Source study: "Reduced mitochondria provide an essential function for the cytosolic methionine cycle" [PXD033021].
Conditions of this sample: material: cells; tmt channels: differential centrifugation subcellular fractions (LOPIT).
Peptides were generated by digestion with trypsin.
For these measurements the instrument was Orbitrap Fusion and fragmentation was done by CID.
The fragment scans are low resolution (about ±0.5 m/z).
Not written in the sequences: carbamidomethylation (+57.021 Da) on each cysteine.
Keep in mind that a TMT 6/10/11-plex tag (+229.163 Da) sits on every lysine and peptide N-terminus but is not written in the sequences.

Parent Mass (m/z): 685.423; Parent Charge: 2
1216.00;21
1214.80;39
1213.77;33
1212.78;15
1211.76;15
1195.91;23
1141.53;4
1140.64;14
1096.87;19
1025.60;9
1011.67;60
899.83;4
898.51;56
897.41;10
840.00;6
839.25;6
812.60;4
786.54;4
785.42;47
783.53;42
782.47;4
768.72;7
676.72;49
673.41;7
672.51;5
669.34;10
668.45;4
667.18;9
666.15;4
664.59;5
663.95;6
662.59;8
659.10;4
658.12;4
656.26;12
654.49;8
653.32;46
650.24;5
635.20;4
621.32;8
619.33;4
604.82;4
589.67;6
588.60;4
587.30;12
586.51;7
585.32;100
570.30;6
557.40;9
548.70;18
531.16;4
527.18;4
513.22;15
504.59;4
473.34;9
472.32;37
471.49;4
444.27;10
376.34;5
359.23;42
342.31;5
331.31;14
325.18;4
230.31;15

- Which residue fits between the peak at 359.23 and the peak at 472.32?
  Measured gap 113.09 versus residue mass 113.08: a match to leucine or isoleucine (L/I).

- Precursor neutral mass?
  1368.831 Da, from (m/z − 1.00728) × 2.

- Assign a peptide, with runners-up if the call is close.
  ELLVVNQAVR
Confidence: very strong

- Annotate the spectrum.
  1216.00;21 n/a
1214.80;39 n/a
1213.77;33 n/a
1212.78;15 n/a
1211.76;15 n/a
1195.91;23 b9
1141.53;4 n/a
1140.64;14 n/a
1096.87;19 n/a
1025.60;9 b7
1011.67;60 y9
899.83;4 n/a
898.51;56 y8
897.41;10 n/a
840.00;6 n/a
839.25;6 n/a
812.60;4 n/a
786.54;4 y7 isotope
785.42;47 y7
783.53;42 b5
782.47;4 n/a
768.72;7 n/a
676.72;49 prec-H2O++
673.41;7 n/a
672.51;5 n/a
669.34;10 y6-NH3
668.45;4 y6-H2O
667.18;9 n/a
666.15;4 n/a
664.59;5 n/a
663.95;6 n/a
662.59;8 n/a
659.10;4 n/a
658.12;4 n/a
656.26;12 n/a
654.49;8 n/a
653.32;46 n/a
650.24;5 n/a
635.20;4 n/a
621.32;8 n/a
619.33;4 n/a
604.82;4 n/a
589.67;6 n/a
588.60;4 n/a
587.30;12 y5
586.51;7 b3 isotope
585.32;100 b3
570.30;6 y5-NH3
557.40;9 a3
548.70;18 n/a
531.16;4 n/a
527.18;4 n/a
513.22;15 n/a
504.59;4 n/a
473.34;9 y4
472.32;37 b2
471.49;4 n/a
444.27;10 a2
376.34;5 n/a
359.23;42 b1
342.31;5 n/a
331.31;14 a1
325.18;4 n/a
230.31;15 n/a